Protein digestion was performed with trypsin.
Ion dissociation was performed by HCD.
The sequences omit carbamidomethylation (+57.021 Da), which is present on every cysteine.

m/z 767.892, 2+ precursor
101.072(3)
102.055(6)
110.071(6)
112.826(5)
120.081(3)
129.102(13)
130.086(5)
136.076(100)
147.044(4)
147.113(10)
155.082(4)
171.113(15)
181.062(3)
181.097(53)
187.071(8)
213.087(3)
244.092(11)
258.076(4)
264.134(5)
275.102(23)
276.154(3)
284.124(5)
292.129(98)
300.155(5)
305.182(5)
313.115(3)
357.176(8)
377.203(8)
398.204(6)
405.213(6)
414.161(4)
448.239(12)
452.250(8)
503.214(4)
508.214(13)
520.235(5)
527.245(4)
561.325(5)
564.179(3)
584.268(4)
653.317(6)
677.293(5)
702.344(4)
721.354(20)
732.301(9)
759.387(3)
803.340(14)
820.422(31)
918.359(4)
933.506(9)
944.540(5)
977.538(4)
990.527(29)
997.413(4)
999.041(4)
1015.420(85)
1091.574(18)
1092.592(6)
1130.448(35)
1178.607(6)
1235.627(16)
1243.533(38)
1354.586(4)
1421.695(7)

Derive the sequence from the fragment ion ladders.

The 2+ precursor at m/z 767.892 corresponds to a neutral mass of 1533.769 Da.

y ions read from the C-terminal end; the starting point is water plus a proton (19.018):
y1 147.113: +128.095 = K
y2 276.154: +129.041 = E
y3 377.203: +101.049 = T
y4 448.239: +71.036 = A
y5 561.325: +113.086 = L/I
y6 721.354: +160.029 = C(+57.02)
y7 820.422: +99.068 = V
y8 933.506: +113.084 = L/I
y9 990.527: +57.021 = G
y10 1091.574: +101.047 = T
y11 1178.607: +87.033 = S
y12 1235.627: +57.020 = G
y(n) 1421.695: +186.068 = a gap consistent with W, or A + D, or E + G
Subtract the last y ion from the whole peptide (MH+): 113.08 = L/I

b-ion ladder, read starting at the N-terminus, from a single proton (1.007):
b2 171.113: +170.106 = a gap consistent with A + V, or G + L/I
b3 300.155: +129.042 = E
b4 357.176: +57.021 = G

From b 171.113, y 1421.695 and the neutral mass: 57.02 = G

Calculated mass 1533.771 Da; matched peptide IGEGSTGIVCIATEK. The steps do not tell L from I, so the letters chosen there are not shown by the ladders.

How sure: very strong, 99%
Peak labels:
| m/z | ion |
|---|---|
| 102.055 | Imm-E |
| 129.102 | y1-H2O |
| 130.086 | y1-NH3 |
| 147.113 | y1 |
| 171.113 | b2 |
| 244.092 | int. GEG |
| 276.154 | y2 |
| 300.155 | b3 |
| 357.176 | b4 |
| 377.203 | y3 |
| 448.239 | y4 |
| 527.245 | b6-H2O |
| 561.325 | y5 |
| 584.268 | b7-H2O |
| 702.344 | y14-H2O++ |
| 721.354 | y6 |
| 820.422 | y7 |
| 933.506 | y8 |
| 990.527 | y9 |
| 1091.574 | y10 |
| 1178.607 | y11 |
| 1235.627 | y12 |
| 1421.695 | y14 |